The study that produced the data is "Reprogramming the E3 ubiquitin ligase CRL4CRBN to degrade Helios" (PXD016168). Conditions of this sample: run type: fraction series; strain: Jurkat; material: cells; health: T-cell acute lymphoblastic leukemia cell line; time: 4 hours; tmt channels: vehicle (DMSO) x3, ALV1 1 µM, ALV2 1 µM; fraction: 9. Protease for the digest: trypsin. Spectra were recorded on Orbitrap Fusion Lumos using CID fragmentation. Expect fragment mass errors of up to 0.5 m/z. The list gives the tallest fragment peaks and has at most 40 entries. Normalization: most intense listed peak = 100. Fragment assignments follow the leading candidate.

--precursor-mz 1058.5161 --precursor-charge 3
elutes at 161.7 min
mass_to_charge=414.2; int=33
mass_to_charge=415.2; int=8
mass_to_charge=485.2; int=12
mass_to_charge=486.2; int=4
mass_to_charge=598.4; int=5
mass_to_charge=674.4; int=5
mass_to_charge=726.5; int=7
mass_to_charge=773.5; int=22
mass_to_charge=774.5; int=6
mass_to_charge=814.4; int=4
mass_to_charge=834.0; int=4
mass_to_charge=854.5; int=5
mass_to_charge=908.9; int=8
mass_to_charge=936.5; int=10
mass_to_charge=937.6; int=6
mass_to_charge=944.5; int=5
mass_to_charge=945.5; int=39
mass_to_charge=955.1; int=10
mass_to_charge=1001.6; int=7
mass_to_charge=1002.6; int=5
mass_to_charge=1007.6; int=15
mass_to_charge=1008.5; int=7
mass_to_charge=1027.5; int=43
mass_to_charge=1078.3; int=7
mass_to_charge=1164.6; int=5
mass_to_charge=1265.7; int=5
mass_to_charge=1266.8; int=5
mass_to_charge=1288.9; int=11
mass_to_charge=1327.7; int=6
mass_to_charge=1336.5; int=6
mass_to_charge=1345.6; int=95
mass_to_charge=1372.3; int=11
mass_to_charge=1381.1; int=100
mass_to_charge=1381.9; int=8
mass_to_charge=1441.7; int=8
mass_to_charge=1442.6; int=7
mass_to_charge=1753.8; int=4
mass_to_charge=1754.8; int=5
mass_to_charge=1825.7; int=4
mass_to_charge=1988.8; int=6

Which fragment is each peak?
y4 414.2 | y6 598.4 | y7 726.5 | y8 854.5 | y9 1001.6 | y10 1164.6 | y11 1265.7 | b5 674.4 | b6 773.5 | b7 936.5 | b8 1007.6 | b11 1441.7 | b15++ 955.1 | b20++ 1288.9 | b21++ 1345.6 | b22++ 1381.1 | y5 or b3-NH3 485.2 | b6 M+1 774.5 | b7 M+1 937.6 | y9 M+1 1002.6 | b8 M+1 1008.5 | b11 M+1 1442.6

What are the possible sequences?
[TMT6plex]-NASTAVYAC[Carbamidomethyl]C[Carbamidomethyl]NPIQETYFQQLAPAAR
Confidence: 0.99